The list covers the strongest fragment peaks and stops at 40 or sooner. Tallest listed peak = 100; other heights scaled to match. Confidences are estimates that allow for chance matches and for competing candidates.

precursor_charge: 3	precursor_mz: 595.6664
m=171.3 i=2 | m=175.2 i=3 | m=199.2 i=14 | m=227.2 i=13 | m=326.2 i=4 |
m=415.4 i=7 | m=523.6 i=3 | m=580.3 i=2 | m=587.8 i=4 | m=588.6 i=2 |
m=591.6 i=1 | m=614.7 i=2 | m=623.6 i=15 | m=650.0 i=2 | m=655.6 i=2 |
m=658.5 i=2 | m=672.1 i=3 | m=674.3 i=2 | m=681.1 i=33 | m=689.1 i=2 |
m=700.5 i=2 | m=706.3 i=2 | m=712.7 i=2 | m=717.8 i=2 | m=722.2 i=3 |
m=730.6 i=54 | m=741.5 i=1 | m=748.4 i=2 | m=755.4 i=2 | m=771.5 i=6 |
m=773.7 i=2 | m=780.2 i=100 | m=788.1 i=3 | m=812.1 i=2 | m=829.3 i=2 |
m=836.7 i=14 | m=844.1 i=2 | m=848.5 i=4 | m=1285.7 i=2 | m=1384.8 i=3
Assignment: LLVVDAETDERLQKR (prob. 99%)
Modified residues: none
Precursor error: -1.0 ppm
Share of listed intensity explained: 83%
Bonds covered: 10 of 14
Protein match: Na(+)/H(+) exchange regulatory cofactor NHE-RF (NHERF1, A0A6J0UPH4)
Protein's organism: Pogona vitticeps
Observed mass: 1783.977 Da
Order not shown by the fragments: T8-D9, R11-K14
Assigned peaks: y1 175.2 | y5 700.5 | y6++ 415.4 | y8++ 523.6 | y9++ 587.8 | y10++ 623.6 | y11++ 681.1 | y12++ 730.6 | y13++ 780.2 | y14++ 836.7 | b2 227.2 | b3 326.2 | y11-H2O++ 672.1 | a2 199.2

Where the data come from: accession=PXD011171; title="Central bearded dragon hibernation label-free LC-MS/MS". Derived from Pogona vitticeps. Digestion was done with trypsin. Mass spectrometer used: Orbitrap Fusion Lumos. Fragment m/z values are accurate only to about 0.5.